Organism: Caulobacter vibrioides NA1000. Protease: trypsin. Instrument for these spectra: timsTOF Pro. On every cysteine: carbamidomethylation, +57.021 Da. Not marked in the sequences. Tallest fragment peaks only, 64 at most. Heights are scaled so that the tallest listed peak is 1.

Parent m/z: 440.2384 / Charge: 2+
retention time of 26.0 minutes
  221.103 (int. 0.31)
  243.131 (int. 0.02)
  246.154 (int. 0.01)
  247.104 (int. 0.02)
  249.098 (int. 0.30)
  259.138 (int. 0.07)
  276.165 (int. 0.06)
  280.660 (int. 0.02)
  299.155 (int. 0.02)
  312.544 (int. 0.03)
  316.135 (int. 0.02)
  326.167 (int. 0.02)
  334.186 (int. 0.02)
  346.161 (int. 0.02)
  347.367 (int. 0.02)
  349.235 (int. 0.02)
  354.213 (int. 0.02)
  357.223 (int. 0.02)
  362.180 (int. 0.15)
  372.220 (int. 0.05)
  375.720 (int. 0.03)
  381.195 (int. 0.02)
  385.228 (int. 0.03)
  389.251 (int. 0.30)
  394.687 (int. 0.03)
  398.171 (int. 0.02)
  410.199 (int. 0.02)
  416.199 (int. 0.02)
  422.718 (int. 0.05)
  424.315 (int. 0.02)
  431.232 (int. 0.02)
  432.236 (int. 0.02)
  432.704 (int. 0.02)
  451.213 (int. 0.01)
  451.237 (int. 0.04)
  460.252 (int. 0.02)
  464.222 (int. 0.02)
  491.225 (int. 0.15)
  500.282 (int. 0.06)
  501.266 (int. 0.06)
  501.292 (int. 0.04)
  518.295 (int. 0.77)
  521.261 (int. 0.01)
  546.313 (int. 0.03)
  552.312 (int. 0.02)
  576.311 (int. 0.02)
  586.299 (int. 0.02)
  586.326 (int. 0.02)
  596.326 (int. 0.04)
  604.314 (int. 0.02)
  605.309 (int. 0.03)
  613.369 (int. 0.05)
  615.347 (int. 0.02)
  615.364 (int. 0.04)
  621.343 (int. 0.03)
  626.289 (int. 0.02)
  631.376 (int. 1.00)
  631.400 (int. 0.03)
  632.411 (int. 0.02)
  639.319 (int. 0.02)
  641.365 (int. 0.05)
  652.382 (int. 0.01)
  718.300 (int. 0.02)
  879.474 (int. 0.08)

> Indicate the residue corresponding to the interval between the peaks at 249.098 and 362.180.
The separation is 113.082, consistent with leucine or isoleucine (L/I) at residue mass 113.084.

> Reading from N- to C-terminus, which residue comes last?
The residue is arginine (R).

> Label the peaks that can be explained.
y2+ +TR 276.17
y3+ +L 389.25
y4+ +E 518.30
y5+ +L 631.38
b2+ +[-17.0265]-QH 249.10
b3+ +L 362.18
b4+ +E 491.23
b5+ +L 604.31
y2-NH3+ 259.14
y3-NH3+ 372.22
y4-H2O+ 500.28
y4-NH3+ 501.27
y5-H2O+ 613.37
y6-H2O++ 375.72
b5-H2O+ 586.30
a2+ 221.10
a3+ 334.19
a5+ 576.31
p-H2O++ 431.23
p+ 879.47

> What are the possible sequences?
#1 [-17.0265]-QHLELTR - near certain

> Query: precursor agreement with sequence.
The expected m/z is 440.2378, making the error +1.4 ppm.